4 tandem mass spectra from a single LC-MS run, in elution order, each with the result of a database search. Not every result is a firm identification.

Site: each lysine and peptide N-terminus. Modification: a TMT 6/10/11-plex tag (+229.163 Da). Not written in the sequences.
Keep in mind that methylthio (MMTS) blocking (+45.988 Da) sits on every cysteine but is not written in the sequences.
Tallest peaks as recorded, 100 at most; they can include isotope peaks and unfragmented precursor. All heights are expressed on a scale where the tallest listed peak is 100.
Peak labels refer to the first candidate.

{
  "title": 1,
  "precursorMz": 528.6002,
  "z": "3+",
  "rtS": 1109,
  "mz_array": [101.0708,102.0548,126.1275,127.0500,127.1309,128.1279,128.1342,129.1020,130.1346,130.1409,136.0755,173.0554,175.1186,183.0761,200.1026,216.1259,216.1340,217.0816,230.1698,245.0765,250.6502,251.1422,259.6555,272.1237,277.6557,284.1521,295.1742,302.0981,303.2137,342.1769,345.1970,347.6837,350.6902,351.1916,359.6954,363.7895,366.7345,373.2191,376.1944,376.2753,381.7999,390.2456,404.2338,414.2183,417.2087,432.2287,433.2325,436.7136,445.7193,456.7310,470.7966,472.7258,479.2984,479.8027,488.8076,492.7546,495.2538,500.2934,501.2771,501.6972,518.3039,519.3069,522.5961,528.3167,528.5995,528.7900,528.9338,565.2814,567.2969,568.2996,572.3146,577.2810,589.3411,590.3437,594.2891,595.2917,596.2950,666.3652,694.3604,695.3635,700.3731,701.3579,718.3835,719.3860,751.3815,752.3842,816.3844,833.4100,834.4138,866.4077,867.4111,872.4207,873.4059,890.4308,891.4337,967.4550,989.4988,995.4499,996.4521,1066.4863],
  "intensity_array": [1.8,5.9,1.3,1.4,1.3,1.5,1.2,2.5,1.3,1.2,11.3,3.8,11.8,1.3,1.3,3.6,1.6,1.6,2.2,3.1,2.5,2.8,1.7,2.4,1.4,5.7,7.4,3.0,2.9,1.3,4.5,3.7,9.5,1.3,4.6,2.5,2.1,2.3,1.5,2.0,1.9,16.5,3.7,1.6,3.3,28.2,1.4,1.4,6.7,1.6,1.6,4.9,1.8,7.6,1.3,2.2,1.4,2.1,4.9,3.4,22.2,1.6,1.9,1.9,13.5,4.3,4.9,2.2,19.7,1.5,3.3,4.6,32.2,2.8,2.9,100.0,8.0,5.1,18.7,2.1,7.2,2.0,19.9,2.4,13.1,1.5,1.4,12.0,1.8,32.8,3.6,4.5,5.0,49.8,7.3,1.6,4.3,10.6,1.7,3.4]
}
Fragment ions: nothing assigned
Call: no peptide assigned
Precursor neutral mass: 1582.779 Da

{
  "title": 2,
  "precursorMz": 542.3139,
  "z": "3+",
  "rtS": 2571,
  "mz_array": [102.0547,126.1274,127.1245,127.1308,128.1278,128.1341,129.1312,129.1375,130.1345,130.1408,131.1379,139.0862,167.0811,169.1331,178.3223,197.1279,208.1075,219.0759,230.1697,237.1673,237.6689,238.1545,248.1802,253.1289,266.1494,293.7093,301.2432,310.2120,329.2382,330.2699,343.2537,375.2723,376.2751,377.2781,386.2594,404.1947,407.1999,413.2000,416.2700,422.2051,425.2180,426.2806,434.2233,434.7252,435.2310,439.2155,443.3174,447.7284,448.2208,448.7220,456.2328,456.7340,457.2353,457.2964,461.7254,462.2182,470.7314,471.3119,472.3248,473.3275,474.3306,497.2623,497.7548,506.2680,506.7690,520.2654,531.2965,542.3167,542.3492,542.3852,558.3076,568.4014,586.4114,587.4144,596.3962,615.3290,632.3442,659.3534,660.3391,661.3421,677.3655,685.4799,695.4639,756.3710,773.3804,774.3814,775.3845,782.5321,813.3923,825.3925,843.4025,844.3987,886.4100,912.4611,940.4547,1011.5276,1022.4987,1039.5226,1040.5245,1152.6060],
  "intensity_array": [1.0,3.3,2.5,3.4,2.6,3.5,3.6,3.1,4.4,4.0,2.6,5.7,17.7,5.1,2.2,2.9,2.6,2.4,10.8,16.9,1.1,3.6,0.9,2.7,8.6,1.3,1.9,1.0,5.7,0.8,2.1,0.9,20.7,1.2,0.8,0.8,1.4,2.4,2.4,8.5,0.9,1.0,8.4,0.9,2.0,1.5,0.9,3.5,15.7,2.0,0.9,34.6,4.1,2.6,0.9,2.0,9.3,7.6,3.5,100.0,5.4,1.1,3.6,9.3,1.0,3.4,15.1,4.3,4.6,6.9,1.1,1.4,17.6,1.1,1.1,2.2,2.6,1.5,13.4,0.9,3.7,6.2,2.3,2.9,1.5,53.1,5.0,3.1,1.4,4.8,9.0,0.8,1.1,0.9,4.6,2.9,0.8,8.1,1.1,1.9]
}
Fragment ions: y1+ +K 376.2751 | y2+ +P 473.3275 | y2++ 237.1673 | y3+ +L 586.4114 | y3++ 293.7093 | y4+ +V 685.4799 | y5+ +P 782.5321 | b1+ +V 329.2382 | b2+ +S 416.2700 | b3+ +D 531.2965 | b4+ +Q 659.3534 | b5+ +N(-nh3) 756.3710 | b6+ +S 843.4025 | b7+ +P 940.4547 | b8+ +V 1039.5226 | b9+ +L 1152.6060 | y3-H2O+ 568.4014 | y6-H2O++ 426.2806 | b6-H2O+ 825.3925 | b8-NH3+ 1022.4987 | a1+ 301.2432 | a7+ 912.4611 | a8+ 1011.5276 | parent+++ 542.3167 | internal-PV-CO 169.1331 | internal-PV 197.1279 | internal-PVL 310.2120 | whole tag 230.1697 | reporter 126.1274 | reporter 127.1245 | reporter 127.1308 | reporter 128.1278 | reporter 128.1341 | reporter 129.1312 | reporter 129.1375 | reporter 130.1345 | reporter 130.1408 | reporter 131.1379 | y2++ isotope 237.6689 | y1+ isotope 377.2781 | y2+ isotope 474.3306 | y3+ isotope 587.4144 | b6+ isotope 844.3987 | b8+ isotope 1040.5245
Call: VSDQN(-nh3)SPVLPK [70%]; something else [30%]
Precursor neutral mass: 1623.920 Da

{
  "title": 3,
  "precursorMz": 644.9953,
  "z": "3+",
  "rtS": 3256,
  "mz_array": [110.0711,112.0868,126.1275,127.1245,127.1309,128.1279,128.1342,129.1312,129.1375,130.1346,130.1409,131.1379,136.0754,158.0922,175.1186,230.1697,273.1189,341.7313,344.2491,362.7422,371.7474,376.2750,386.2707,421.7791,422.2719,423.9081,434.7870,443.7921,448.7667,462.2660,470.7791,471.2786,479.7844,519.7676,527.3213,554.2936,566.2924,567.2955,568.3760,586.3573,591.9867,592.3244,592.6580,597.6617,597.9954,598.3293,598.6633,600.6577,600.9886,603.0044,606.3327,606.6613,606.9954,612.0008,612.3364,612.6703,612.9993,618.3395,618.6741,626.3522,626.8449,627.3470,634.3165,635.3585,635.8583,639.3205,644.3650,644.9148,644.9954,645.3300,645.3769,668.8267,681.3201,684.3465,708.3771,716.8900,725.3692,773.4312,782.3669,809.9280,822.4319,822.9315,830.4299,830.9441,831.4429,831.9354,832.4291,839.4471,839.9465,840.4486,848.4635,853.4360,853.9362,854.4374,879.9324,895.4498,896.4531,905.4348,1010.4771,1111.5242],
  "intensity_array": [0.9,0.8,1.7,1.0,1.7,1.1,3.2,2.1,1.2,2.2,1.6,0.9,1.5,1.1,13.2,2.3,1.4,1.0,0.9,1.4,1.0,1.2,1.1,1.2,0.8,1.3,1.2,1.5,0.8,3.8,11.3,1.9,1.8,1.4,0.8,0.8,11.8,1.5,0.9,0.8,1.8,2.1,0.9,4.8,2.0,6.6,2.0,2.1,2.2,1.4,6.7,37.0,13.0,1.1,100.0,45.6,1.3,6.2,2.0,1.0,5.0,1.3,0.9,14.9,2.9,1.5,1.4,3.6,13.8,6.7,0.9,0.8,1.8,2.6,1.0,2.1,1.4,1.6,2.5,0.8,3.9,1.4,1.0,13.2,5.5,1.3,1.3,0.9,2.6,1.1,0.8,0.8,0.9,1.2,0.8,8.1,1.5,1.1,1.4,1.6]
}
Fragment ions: y1+ +R 175.1186 | y4+ +YLN(deam) 566.2924 | y5+ +D 681.3201 | b1+ +R 386.2707 | b4++ +LSR 371.7474 | b5++ +T 422.2719 | b6++ +D 479.7844 | b9++ +LT(ph)D 684.3465 | b12++ +YLN(deam) 879.9324 | y1-NH3+ 158.0922 | y2-NH3+ 273.1189 | y11-H3PO4++ 668.8267 | y12-H3PO4++ 725.3692 | b3-H2O+ 568.3760 | b4-H2O++ 362.7422 | b6-H2O++ 470.7791 | b7-H2O++ 527.3213 | b9-H3PO4++ 635.3585 | b10-H3PO4++ 716.8900 | b11-H3PO4++ 773.4312 | b12-H3PO4++ 830.9441 | parent-H3PO4+++ 612.3364 | parent-NH3+++ 639.3205 | parent+++ 644.9954 | immonium R-NH3 112.0868 | immonium Y 136.0754 | whole tag 230.1697 | reporter 126.1275 | reporter 127.1245 | reporter 127.1309 | reporter 128.1279 | reporter 128.1342 | reporter 129.1312 | reporter 129.1375 | reporter 130.1346 | reporter 130.1409 | reporter 131.1379 | b6-H2O++ isotope 471.2786 | y4+ isotope 567.2955 | parent-H3PO4+++ isotope 612.6703 | parent-H3PO4+++ 2nd isotope 612.9993 | b9-H3PO4++ isotope 635.8583 | parent+++ isotope 645.3300 | b12-H3PO4++ isotope 831.4429
Call: RLSRTDLT(ph)DYLN(deam)R [90%]
Mass error: -1.5 ppm
Intensity explained: 64%
Precursor neutral mass: 1931.964 Da

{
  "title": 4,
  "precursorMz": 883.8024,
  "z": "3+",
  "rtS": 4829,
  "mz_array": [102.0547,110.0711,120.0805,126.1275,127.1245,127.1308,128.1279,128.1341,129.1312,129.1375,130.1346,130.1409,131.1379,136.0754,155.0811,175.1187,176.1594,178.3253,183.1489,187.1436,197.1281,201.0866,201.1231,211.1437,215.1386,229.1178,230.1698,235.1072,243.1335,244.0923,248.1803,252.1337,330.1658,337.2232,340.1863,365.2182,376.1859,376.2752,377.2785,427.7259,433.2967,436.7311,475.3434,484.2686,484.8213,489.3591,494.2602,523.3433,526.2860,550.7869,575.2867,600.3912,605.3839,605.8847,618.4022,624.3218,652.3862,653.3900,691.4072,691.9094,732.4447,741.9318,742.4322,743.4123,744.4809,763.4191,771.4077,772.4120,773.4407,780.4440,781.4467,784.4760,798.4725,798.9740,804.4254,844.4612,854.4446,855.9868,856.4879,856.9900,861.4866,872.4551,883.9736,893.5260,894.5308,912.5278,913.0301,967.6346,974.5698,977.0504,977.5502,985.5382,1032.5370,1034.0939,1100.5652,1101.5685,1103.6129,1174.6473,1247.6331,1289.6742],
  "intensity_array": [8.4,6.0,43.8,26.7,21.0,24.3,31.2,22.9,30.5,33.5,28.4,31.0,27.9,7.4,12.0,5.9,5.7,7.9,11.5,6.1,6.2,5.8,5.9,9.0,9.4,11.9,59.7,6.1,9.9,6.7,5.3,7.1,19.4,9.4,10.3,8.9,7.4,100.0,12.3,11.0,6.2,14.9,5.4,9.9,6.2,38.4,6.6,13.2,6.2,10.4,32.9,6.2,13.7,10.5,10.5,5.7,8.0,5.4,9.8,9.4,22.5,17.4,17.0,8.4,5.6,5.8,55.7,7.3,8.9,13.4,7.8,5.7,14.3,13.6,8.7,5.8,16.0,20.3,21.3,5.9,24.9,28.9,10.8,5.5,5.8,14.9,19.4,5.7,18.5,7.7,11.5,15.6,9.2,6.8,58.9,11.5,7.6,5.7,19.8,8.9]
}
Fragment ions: y1+ +K 376.2752 | y2+ +I 489.3591 | y3+ +E 618.4022 | y4+ +N 732.4447 | y5+ +E 861.4866 | y6+ +L 974.5698 | y7+ +E 1103.6129 | y8+ +A 1174.6473 | y9+ +D 1289.6742 | b3+ +SQ(deam)E 575.2867 | b5+ +PV 771.4077 | b6+ +T 872.4551 | b7+ +L 985.5382 | b8+ +D 1100.5652 | b9+ +F 1247.6331 | y3-H2O+ 600.3912 | y5-NH3+ 844.4612 | b6-H2O+ 854.4446 | a5+ 743.4123 | internal-TL-CO 187.1436 | internal-PV 197.1281 | internal-AE 201.0866 | internal-VT 201.1231 | internal-TL 215.1386 | internal-LD 229.1178 | internal-EL 243.1335 | internal-EN 244.0923 | internal-TLD 330.1658 | internal-LDF 376.1859 | internal-PVTLD 526.2860 | immonium E 102.0547 | immonium F 120.0805 | whole tag 230.1698 | reporter 126.1275 | reporter 127.1245 | reporter 127.1308 | reporter 128.1279 | reporter 128.1341 | reporter 129.1312 | reporter 129.1375 | reporter 130.1346 | reporter 130.1409 | reporter 131.1379 | y1+ isotope 377.2785 | b5+ isotope 772.4120 | b8+ isotope 1101.5685
Call: SQ(deam)EPVTLDFLDAELENEIK [99%]
Mass error: +0.6 ppm
Intensity explained: 66%
Precursor neutral mass: 2648.385 Da

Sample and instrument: Biological source: Mus musculus. Conditions of this sample: strain: C57BL/6J; material: quadriceps muscle; extract: TiO2 phosphopeptide enrichment (acetyl-lysine flow-through); sex: female; mixed groups: young, aged, aged + Corylin, pooled reference. The protease used was trypsin. Analysis was carried out on Orbitrap Fusion Lumos.